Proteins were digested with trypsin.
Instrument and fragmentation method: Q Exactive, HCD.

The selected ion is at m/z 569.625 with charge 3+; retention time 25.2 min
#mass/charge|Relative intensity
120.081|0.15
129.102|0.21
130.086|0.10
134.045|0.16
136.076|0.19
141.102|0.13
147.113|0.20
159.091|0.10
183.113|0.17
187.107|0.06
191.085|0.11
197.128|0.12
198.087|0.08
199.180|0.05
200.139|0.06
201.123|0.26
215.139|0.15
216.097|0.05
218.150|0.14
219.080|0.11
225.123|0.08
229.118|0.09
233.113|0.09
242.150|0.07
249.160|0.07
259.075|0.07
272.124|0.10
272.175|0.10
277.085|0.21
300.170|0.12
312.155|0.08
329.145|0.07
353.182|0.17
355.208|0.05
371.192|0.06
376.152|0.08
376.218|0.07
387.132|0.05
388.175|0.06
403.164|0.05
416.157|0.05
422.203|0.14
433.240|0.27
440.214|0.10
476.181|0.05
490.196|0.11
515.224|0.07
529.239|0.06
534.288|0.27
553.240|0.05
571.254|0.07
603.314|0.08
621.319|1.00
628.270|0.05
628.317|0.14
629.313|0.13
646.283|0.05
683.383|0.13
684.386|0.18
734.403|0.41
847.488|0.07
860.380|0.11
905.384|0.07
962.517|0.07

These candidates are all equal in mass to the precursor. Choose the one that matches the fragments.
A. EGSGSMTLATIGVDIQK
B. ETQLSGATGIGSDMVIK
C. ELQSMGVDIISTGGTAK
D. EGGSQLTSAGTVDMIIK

Option C. Per candidate, the matched b and y ions number 1 for A, 1 for B, 12 for C and 1 for D.

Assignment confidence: high
Explained peaks: 129.102 = y1-H2O, 130.086 = y1-NH3, 147.113 = y1, 191.085 = internal SM-CO, 198.087 = internal QS-H2O, 200.139 = y2-H2O, 201.123 = y2-NH3, 215.139 = a2, 216.097 = internal QS, 218.150 = y2, 219.080 = internal SM, 225.123 = b2-H2O, 229.118 = internal DI, 242.150 = internal LQ, 272.124 = internal GVD, 353.182 = b3-H2O, 371.192 = b3, 376.218 = y4, 403.164 = internal MGVD, 433.240 = y5, 440.214 = b4-H2O, 534.288 = y6, 571.254 = b5-H2O, 603.314 = y7-H2O, 621.319 = y7, 628.270 = b6-H2O, 646.283 = b6, 734.403 = y8, 847.488 = y9, 860.380 = b8, 962.517 = y10